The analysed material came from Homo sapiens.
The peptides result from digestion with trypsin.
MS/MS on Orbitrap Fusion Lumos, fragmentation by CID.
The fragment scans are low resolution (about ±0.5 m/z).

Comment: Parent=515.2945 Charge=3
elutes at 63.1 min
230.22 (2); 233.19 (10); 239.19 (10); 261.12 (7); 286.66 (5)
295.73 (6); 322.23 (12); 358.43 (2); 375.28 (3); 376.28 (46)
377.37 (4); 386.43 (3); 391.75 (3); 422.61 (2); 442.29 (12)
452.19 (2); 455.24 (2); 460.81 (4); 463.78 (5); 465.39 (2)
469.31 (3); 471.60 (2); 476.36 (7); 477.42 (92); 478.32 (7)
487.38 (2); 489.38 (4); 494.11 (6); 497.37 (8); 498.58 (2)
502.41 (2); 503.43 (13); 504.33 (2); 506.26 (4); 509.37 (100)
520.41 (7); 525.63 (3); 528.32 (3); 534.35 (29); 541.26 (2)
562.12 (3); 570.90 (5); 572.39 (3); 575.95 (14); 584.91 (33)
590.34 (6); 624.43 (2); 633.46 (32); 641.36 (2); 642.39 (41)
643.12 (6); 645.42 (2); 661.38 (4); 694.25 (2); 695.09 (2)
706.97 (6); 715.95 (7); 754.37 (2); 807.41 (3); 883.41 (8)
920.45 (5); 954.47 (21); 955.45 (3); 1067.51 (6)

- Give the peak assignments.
  376.28 → y1
477.42 → y2
239.19 → y2²⁺
590.34 → y3
295.73 → y3²⁺
661.38 → y4
642.39 → y9²⁺
715.95 → y10²⁺
261.12 → b2
375.28 → b3
641.36 → b5
754.37 → b6
883.41 → b7
442.29 → b7²⁺
954.47 → b8
1067.51 → b9
534.35 → b9²⁺
584.91 → b10²⁺
572.39 → y3-H2O
322.23 → y4-H2O²⁺
633.46 → y9-H2O²⁺
575.95 → b10-H2O²⁺
233.19 → a2
509.37 → prec-H2O³⁺
377.37 → y1+i
478.32 → y2+i
955.45 → b8+i

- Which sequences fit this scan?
  LFNEHIEALTK[+229.1629]
Probability correct: 0.99

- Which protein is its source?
  Transcription elongation regulator 1 (TCERG1, O14776), residues 945 to 955.